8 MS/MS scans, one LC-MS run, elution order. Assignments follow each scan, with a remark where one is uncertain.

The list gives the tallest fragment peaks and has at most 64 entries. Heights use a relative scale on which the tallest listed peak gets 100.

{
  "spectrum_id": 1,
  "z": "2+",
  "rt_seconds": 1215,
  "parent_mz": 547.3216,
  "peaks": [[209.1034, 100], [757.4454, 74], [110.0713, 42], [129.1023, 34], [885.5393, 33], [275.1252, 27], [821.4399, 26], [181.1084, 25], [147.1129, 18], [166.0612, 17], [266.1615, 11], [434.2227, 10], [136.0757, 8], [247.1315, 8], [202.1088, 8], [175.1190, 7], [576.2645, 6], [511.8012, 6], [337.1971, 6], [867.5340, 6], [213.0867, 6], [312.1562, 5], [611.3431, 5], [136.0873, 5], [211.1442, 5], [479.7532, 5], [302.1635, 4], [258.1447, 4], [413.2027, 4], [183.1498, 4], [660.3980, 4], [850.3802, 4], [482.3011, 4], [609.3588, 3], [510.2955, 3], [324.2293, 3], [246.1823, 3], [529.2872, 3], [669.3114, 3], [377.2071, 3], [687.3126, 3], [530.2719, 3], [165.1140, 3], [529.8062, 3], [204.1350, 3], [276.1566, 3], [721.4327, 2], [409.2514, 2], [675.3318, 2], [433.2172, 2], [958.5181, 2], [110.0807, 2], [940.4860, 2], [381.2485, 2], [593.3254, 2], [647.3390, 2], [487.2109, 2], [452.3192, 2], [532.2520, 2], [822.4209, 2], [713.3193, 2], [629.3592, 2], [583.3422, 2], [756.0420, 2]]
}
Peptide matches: {"AHKPLLGTEK": "99%"}
Fragment matches: 110.07 H immonium; 129.10 y1-H2O; 147.11 y1; 181.11 a2; 183.15 int PL-CO; 209.10 b2; 211.14 int PL; 258.14 y2-H2O; 266.16 int HK; 276.16 y2; 324.23 int PLL; 337.20 b3; 377.21 y3; 381.25 int PLLG; 434.22 y4; 482.30 int PLLGT; 511.80 y9++; 530.27 y5-NH3; 611.34 int PLLGTE; 660.40 y6; 757.45 y7; 867.53 y8-H2O; 885.54 y8

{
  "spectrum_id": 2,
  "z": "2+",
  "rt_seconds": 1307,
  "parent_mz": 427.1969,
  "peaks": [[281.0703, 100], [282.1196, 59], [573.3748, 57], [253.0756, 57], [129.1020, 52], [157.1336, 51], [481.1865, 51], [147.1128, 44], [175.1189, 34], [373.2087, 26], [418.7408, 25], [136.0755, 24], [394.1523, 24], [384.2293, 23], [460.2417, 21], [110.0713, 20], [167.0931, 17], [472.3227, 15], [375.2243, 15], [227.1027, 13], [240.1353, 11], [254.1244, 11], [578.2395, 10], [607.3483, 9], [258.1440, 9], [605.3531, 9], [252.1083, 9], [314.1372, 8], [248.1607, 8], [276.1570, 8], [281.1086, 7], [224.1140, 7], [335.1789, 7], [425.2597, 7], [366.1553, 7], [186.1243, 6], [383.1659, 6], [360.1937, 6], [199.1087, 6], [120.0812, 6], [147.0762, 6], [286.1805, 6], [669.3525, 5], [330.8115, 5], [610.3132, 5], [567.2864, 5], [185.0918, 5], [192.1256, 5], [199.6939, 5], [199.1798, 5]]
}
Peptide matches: {"C[Pyro-carbamidomethyl]HLSPEK": "70%", "other": "30%"}
Fragment matches: 110.07 H immonium; 129.10 y1-H2O; 147.11 y1; 185.09 int SP; 199.11 int PE-CO; 227.10 int PE; 253.08 a2; 258.14 y2-H2O; 276.16 y2; 281.07 b2; 314.14 int SPE; 366.16 a3; 373.21 y3; 394.15 b3; 460.24 y4; 481.19 b4; 578.24 b5

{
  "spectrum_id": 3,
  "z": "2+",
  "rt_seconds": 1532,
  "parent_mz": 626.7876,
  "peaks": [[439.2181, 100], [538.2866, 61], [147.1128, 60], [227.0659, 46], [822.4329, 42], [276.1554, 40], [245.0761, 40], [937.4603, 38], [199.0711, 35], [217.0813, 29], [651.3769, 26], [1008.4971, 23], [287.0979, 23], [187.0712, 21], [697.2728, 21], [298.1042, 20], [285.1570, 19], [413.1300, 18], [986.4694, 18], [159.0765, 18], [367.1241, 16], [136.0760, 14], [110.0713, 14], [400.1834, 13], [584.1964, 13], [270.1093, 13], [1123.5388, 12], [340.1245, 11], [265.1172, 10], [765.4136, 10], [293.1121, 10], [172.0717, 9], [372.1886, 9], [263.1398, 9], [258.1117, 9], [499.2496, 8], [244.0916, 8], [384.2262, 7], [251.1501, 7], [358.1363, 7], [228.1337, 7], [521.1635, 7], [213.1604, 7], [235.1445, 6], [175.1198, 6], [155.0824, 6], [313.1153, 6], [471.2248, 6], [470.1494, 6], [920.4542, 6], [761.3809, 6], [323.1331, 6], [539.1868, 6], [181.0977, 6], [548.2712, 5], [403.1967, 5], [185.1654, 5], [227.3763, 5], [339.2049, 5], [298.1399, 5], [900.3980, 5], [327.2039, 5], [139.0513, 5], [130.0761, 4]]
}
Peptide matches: {"EDAN[Deamidated]GNIVYEK": "99%"}
Fragment matches: 136.08 Y immonium; 147.11 y1; 159.08 int DA-CO; 172.07 int GN; 185.17 int IV-CO; 187.07 int DA; 213.16 int IV; 217.08 a2; 227.07 b2-H2O; 228.13 int NI; 235.14 int VY-CO; 244.09 int AN[Deamidated]G; 245.08 b2; 263.14 int VY; 265.12 int YE-CO; 276.16 y2; 285.16 int GNI; 287.10 int N[Deamidated]GN; 293.11 int YE; 298.10 b3-H2O; 327.20 int NIV; 358.14 int AN[Deamidated]GN; 384.23 int GNIV; 400.18 int N[Deamidated]GNI; 413.13 b4-H2O; 439.22 y3; 470.15 b5-H2O; 538.29 y4; 584.20 b6-H2O; 651.38 y5; 697.27 b7-H2O; 765.41 y6; 822.43 y7; 937.46 y8; 1008.50 y9

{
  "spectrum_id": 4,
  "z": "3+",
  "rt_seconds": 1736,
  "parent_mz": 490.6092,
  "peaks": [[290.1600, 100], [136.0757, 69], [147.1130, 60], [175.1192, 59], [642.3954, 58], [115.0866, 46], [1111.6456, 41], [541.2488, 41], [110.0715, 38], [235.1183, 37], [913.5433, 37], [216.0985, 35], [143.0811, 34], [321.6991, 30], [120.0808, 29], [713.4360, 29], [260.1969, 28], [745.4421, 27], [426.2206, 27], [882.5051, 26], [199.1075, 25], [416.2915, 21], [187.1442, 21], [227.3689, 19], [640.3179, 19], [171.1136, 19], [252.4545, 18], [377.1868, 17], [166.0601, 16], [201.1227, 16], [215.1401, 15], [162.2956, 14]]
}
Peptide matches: {"AASQPTSLAPEKLR at M+1": "99%"}
Fragment matches: 115.09 a2; 143.08 b2; 175.12 y1; 321.70 y5++; 416.29 y3; 642.40 y5; 713.44 y6; 913.54 y8; 1111.65 y10

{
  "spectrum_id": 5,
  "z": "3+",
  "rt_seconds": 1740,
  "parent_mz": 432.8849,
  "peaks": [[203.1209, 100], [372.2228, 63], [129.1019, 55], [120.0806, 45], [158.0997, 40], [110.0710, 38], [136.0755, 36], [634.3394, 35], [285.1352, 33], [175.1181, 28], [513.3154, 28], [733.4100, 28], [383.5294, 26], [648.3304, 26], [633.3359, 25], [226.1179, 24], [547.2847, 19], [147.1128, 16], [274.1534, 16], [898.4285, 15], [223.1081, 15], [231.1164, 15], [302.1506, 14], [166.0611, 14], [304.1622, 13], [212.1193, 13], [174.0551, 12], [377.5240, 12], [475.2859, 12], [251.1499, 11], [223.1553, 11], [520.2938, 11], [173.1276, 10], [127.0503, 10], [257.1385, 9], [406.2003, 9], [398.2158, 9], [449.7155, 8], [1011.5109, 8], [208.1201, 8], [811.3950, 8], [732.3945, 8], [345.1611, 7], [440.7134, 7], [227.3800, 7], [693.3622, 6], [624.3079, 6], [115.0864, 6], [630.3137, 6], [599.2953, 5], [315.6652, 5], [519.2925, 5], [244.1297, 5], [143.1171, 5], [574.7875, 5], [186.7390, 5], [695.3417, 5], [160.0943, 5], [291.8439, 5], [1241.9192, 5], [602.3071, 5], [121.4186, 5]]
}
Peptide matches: {"FHLSYTDKER at M+1": "99%"}
Fragment matches: 110.07 H immonium; 120.08 F immonium; 136.08 Y immonium; 175.12 y1; 208.12 y3-NH3++; 257.14 a2; 285.14 b2; 304.16 y2; 315.67 y5-H2O++; 383.53 y9+++; 398.22 b3; 406.20 y6++; 440.71 y7-H2O++; 449.72 y7++; 547.28 y4; 574.79 y9++; 630.31 b5-H2O; 648.33 y5; 811.40 y6; 898.43 y7; 1011.51 y8

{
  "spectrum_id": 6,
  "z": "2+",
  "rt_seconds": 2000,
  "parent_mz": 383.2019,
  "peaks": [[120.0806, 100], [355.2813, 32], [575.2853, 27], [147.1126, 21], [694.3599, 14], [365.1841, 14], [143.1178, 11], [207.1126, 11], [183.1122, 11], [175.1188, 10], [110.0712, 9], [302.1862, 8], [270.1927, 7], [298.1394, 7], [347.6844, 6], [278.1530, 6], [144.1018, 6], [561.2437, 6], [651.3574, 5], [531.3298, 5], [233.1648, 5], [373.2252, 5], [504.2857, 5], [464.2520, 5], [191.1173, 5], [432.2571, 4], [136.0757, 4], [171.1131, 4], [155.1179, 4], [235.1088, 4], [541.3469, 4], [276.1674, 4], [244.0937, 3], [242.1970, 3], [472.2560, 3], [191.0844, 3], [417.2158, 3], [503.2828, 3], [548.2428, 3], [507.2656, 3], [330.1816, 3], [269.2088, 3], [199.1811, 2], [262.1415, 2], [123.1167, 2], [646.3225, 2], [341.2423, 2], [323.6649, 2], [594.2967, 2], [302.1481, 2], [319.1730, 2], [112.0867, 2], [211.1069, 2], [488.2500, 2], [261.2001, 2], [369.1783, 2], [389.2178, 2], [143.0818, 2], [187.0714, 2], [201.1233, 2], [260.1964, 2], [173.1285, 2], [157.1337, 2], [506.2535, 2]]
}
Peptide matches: {"AFT[Dehydrated]VSMK": "90%"}
Fragment matches: 120.08 F immonium; 147.11 y1; 191.12 a2; 278.15 y2; 302.15 b3; 330.18 int FT[Dehydrated]V; 347.68 y6++; 365.18 y3; 417.22 int FT[Dehydrated]VS; 464.25 y4; 488.25 b5; 694.36 y6

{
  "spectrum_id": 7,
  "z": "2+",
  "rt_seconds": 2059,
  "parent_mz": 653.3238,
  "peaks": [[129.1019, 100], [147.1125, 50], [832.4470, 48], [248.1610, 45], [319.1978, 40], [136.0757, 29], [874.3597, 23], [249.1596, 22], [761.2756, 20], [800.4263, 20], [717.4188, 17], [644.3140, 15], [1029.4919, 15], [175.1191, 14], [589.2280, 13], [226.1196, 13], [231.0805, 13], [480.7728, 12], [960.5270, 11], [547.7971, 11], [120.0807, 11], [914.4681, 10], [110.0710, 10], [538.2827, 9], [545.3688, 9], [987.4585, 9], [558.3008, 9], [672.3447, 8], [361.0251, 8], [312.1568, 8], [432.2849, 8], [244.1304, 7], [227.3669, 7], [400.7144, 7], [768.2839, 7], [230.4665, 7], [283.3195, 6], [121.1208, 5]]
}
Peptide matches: {"[Formyl]-MADKDGDLIATK": "85%", "other": "15%"}
Fragment matches: 129.10 y1-H2O; 147.11 y1; 231.08 b2; 244.13 int DK; 248.16 y2; 319.20 y3; 432.28 y4; 480.77 y9++; 538.28 y10++; 545.37 y5; 589.23 b5; 644.31 prec-H2O++; 717.42 y7; 761.28 b7; 832.45 y8; 874.36 b8; 960.53 y9; 987.46 b9

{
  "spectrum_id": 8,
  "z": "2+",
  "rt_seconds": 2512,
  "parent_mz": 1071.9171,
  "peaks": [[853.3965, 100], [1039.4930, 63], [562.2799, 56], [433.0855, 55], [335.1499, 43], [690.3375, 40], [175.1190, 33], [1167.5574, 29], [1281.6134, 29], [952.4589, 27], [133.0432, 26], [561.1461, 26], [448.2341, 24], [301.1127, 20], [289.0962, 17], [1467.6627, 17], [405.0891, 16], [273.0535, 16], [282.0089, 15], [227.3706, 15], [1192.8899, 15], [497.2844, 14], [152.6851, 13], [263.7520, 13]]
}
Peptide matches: {"C[Pyro-carbamidomethyl]EC[Carbamidomethyl]QDGENQSVYQNLC[Carbamidomethyl]R": "75%", "other": "25%"}
Fragment matches: 133.04 C(cam) immonium; 175.12 y1; 273.05 b2; 289.10 int C[Carbamidomethyl]Q; 301.11 int QDG; 335.15 y2; 405.09 a3; 433.09 b3; 448.23 y3; 561.15 b4; 562.28 y4; 690.34 y5; 853.40 y6; 952.46 y7; 1039.49 y8; 1167.56 y9; 1281.61 y10; 1467.66 y12

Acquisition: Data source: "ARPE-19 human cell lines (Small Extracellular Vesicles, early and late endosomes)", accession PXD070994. Taxon: Homo sapiens. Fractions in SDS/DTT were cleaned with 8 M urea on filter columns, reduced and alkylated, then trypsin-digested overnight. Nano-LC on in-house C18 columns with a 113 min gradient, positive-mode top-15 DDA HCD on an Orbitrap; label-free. The sample: strain: ARPE-19; material: late endosomes; genotype: wild type. The digesting enzyme was trypsin. Source instrument: Q Exactive HF.